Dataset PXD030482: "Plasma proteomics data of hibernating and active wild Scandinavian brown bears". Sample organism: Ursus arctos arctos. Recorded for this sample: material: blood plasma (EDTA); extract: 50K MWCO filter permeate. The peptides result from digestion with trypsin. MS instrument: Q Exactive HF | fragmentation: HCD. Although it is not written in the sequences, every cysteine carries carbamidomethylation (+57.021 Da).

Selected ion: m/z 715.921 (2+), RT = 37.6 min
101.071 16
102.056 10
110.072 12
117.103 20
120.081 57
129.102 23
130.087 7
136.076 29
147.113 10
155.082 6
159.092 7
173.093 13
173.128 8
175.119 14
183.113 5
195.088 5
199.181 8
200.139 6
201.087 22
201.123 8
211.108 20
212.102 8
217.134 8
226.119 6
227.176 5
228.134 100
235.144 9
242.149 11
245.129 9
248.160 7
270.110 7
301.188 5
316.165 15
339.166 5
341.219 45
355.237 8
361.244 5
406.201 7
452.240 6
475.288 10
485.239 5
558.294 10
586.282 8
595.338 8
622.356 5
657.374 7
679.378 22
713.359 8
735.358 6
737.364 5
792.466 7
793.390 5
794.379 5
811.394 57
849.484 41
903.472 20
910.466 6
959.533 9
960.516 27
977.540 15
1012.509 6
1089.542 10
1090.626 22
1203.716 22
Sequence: VQLLQGLGFNLTK, probability 0.99
Modifications: none
Molecular formula: C66H111N17O18
Theoretical neutral mass: 1429.8293 Da
Stretches of unproven order: V1-Q2
Fragment ions:
ion	m/z
b2	228.134
immonium F	120.081
b3	341.219
y8	849.484
y9-NH3	960.516
y1-H2O	129.102
y10	1090.626
y6	679.378
y11	1203.716
b2-NH3	211.108
immonium Q	101.071
y9	977.540
internal QL	242.149
y4	475.288
y1	147.113
y9-H2O	959.533
internal QLL	355.237
internal LL-CO	199.181
y7	792.466
y1-NH3	130.087
y2	248.160
a2	200.139
y3	361.244
y5	622.356
internal LL	227.176